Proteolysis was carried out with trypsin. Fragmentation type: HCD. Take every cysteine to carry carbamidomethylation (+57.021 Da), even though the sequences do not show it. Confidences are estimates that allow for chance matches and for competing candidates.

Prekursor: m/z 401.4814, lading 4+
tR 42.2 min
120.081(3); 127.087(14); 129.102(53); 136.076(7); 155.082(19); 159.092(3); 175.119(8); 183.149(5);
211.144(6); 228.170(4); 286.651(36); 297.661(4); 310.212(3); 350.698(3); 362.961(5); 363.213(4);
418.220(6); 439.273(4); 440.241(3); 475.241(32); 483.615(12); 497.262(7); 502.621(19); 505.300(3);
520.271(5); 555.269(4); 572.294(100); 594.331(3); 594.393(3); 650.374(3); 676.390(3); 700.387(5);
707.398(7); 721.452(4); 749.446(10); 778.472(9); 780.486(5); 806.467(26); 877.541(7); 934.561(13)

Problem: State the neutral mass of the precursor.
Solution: The expression (m/z − 1.00728) × 4 evaluates to 1601.896 Da.

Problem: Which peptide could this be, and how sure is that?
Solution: PGPWRPLVKPGGWR (prob. 0.99)

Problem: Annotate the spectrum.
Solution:
a2: 127.087
b2: 155.082
immonium W: 159.092
y1: 175.119
internal PL-CO: 183.149
internal PL: 211.144
internal VK: 228.170
y5^2+: 286.651
b5^2+: 297.661
internal PLV: 310.212
y6^2+: 350.698
y12^4+: 362.961
y12^4+ isotope: 363.213
y3: 418.220
internal PWR: 440.241
y4: 475.241
y12^3+: 483.615
internal GPWR: 497.262
y13^3+: 502.621
y9^2+: 505.300
y5-NH3: 555.269
y5: 572.294
internal PWRPL: 650.374
y11^2+: 676.390
y6: 700.387
internal PWRPLV: 749.446